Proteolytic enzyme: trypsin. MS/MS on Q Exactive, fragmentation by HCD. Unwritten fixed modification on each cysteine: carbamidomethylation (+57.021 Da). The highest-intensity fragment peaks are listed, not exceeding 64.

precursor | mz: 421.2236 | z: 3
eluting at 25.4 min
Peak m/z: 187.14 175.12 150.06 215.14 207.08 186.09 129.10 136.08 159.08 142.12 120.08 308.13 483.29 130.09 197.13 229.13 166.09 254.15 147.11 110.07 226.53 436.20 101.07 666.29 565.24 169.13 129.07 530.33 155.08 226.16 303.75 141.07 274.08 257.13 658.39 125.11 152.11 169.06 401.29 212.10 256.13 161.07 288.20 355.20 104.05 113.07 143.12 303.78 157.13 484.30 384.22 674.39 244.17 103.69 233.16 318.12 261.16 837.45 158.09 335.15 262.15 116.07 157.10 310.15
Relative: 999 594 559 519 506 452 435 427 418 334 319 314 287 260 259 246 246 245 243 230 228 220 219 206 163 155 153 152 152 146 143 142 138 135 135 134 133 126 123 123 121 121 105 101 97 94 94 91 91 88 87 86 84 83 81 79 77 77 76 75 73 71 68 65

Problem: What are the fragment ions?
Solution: y1 (175.12) | b5 (483.29) | y3 (436.20) | y5 (666.29) | y4 (565.24) | b2 (226.16) | b4 (384.22) | y2-NH3 (318.12) | y1-NH3 (158.09) | y2 (335.15) | b3^2 (157.10)

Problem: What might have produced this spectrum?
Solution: KPSAVLTETCR
Confidence in the match: 99%
Runners-up: n/a

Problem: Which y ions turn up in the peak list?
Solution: y1, y2, y3, y4 and y5.

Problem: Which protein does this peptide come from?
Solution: Intermembrane lipid transfer protein Vps13 (Vps13, A1Z713), residues 376 to 386.

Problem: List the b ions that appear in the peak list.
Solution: b2, b3, b4 and b5.